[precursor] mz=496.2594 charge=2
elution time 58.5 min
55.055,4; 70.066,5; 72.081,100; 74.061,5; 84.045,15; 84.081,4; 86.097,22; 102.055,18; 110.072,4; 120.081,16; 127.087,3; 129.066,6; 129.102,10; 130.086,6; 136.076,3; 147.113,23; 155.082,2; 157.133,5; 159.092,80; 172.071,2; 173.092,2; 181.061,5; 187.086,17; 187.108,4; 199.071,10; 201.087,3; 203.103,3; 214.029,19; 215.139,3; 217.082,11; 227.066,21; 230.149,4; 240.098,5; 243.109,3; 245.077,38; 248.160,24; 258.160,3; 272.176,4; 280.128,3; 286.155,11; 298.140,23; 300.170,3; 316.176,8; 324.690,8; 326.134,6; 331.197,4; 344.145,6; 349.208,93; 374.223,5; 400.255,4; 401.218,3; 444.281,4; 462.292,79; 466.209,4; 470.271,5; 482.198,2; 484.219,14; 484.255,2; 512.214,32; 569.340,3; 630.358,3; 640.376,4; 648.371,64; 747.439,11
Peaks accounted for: {"y1 +K": 147.113, "y2 +T": 248.160, "y3 +T": 349.208, "y4 +I": 462.292, "y5 +W": 648.371, "y5++": 324.690, "y6 +V": 747.439, "y6++": 374.223, "b2 +ED": 245.077, "b3 +V": 344.145, "y1-H2O": 129.102, "y1-NH3": 130.086, "y2-H2O": 230.149, "y3-H2O": 331.197, "y4-H2O": 444.281, "y5-H2O": 630.358, "y5-NH3++": 316.176, "b2-H2O": 227.066, "b3-H2O": 326.134, "b4-H2O": 512.214, "a1": 102.055, "a2": 217.082, "internal-TT": 203.103, "internal-IT": 215.139, "internal-VW-CO": 258.160, "internal-WI-CO": 272.176, "internal-VW": 286.155, "internal-WI": 300.170, "internal-WIT": 401.218, "immonium V": 72.081, "immonium T": 74.061, "immonium E-H2O": 84.045, "immonium K-NH3": 84.081, "immonium L/I": 86.097, "immonium W": 159.092}
Likeliest peptide: EDVWITTK
Confidence: high
Other contenders: none found
Modifications: none | Theoretical neutral mass: 990.5022 Da | Bond coverage: 6 of 7 | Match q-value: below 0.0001 | From protein: Aldose reductase (CNAG_02722, J9VHS0) | Protein positions: 71-78 | Species: Cryptococcus neoformans | Order not fixed by the main ion series: E1-D2

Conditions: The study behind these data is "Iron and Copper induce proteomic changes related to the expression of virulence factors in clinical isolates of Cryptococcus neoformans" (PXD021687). Taxonomy: Cryptococcus neoformans VNI. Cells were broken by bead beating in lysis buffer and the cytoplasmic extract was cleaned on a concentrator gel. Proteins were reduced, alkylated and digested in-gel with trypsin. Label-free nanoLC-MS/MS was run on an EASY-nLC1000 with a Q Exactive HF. Sample conditions: strain: clinical isolate 2807 (VNI); material: cytoplasmic protein extract of yeast cells; medium: minimal medium. Digestion: trypsin. Acquisition instrument: Q Exactive HF.